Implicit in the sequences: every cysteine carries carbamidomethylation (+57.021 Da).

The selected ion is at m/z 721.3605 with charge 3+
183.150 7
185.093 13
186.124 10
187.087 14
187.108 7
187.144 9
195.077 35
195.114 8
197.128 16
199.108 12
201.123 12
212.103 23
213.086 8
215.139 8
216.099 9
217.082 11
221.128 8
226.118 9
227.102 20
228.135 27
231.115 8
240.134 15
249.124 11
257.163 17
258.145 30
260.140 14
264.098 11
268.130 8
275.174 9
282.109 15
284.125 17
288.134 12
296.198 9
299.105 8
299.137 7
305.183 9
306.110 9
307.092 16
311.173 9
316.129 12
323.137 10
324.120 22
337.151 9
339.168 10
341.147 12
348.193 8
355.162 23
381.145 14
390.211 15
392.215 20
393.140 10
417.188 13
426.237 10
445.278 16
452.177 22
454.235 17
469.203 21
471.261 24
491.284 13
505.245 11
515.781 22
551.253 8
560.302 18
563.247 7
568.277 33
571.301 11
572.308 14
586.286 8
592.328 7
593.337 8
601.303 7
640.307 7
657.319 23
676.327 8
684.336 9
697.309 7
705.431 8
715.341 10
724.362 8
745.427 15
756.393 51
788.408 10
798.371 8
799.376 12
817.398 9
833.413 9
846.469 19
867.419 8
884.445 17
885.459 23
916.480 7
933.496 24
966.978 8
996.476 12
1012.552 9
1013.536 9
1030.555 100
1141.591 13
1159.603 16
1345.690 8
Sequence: NPEGAVFTWEPSTGKDAVQK via the M+1 peak
ID confidence: probable
Runners-up: -
PTMs: none; Chemical formula: C96H145N25O32; Bond coverage: 14 of 19; Precursor neutral mass: 2161.060 Da (M+1 peak); Order taken from the database: N1-P2, G4-A5, G14-K15, A17-V18, Q19-K20
Annotation: 275.174 = y2; 445.278 = y4; 560.302 = y5; 745.427 = y7; 846.469 = y8; 933.496 = y9; 1030.555 = y10; 515.781 = y10++; 1159.603 = y11; 1345.690 = y12; 212.103 = b2; 341.147 = b3; 469.203 = b5; 568.277 = b6; 715.341 = b7; 257.163 = y2-H2O; 258.145 = y2-NH3; 916.480 = y9-NH3; 1012.552 = y10-H2O; 1013.536 = y10-NH3; 1141.591 = y11-H2O; 571.301 = y11-H2O++; 788.408 = y14-H2O++; 966.978 = y18-NH3++; 195.077 = b2-NH3; 323.137 = b3-H2O; 324.120 = b3-NH3; 381.145 = b4-NH3; 452.177 = b5-NH3; 551.253 = b6-NH3; 798.371 = b8-H2O; 799.376 = b8-NH3; 185.093 = int. PS; 186.124 = int. GK; 199.108 = int. PE-CO; 221.128 = int. FT-CO; 227.102 = int. PE; 228.135 = int. VQ; 231.115 = int. FT-H2O; 249.124 = int. FT; 260.140 = int. TW-CO; 284.125 = int. PEG; 288.134 = int. TW; 316.129 = int. WE; 348.193 = int. VFT; 355.162 = int. PEGA; 586.286 = int. PSTGKD; 601.303 = int. PEGAVF

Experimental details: Digestion enzyme: trypsin. Measured on Q Exactive (HCD).